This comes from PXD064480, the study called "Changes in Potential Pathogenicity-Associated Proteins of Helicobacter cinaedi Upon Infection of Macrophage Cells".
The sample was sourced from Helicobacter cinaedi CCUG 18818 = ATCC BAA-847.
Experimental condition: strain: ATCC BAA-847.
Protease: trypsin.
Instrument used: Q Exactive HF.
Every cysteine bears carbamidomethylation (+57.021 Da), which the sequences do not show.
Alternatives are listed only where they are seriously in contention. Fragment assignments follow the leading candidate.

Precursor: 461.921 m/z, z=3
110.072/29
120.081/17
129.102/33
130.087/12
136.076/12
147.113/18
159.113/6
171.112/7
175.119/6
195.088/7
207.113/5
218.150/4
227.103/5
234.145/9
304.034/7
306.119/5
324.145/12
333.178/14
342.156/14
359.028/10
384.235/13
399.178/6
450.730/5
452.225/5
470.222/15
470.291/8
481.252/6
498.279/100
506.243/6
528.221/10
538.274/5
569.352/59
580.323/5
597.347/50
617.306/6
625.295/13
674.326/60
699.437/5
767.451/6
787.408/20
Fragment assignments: 147.113 -> y1 +K | 333.178 -> y3 +GE | 617.306 -> y5 +FH | 674.326 -> y6 +G | 787.408 -> y7 +L | 384.235 -> b4 | 498.279 -> b5 +N | 597.347 -> b6 +V | 767.451 -> b8 +LG | 129.102 -> y1-18 | 130.087 -> y1-17 | 452.225 -> y4-18 | 481.252 -> b5-17 | 580.323 -> b6-17 | 569.352 -> a6 | 171.112 -> internal-LG | 195.088 -> internal-HG | 342.156 -> internal-GFH | 399.178 -> internal-GFHG | 110.072 -> Imm-H | 120.081 -> Imm-F
Call: RLGGNVLGFHGEK (99%)
Mods: none
Formula: C61H98N20O17
Share of listed intensity explained: 77%
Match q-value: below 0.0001
Observed mass: 1382.741 Da
Stretches of unproven order: R1-G4, F9-H10, G11-E12